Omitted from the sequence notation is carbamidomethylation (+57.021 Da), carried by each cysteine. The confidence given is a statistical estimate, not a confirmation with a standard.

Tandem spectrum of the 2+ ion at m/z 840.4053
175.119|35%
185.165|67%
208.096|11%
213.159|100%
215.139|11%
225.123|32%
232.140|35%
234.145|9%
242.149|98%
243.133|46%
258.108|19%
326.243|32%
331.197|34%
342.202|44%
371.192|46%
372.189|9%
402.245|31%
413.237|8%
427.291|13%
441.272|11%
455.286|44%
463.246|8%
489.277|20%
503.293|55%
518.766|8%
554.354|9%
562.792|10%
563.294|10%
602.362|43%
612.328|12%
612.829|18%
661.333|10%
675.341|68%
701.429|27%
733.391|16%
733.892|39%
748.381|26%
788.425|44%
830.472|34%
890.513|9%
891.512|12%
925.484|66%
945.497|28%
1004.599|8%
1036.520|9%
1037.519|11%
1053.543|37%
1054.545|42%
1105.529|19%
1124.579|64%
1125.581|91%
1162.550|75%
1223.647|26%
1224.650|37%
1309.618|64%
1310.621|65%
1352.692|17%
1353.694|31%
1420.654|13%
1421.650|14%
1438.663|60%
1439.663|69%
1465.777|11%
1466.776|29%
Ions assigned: y1+ = 175.12, b2-NH3+ = 225.12, y2+ = 232.14, b2+ = 242.15, b3+ = 371.19, y4+ = 402.25, y5+ = 503.29, y6+ = 602.36, y7+ = 701.43, y8+ = 830.47, y9+ = 945.50, y10+ = 1105.53, y11+ = 1162.55, y12+ = 1309.62, y12+ isotope = 1310.62, y13-H2O+ = 1420.65, y13-H2O+ isotope = 1421.65, y13+ = 1438.66, y13+ isotope = 1439.66
Shortlist:
1) LQEFGCDEVVTGIGR | 99%
PTMs: only the fixed ones; Theoretical neutral mass: 1678.7985 Da; Error: -1.4 ppm; Bond coverage: 12 of 14; Protein: Amidohydrolase family protein (SPO2808, Q5LPP0); Residues: 42-56; Species: Ruegeria pomeroyi; Neutral mass: 1678.796 Da

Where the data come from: The study's record names Alteromonas macleodii and Ruegeria pomeroyi DSS-3. Conditions of this sample: strain: DSS-3; material: cells; medium: acetate. Digestion was done with trypsin. Spectra were acquired on Orbitrap Fusion.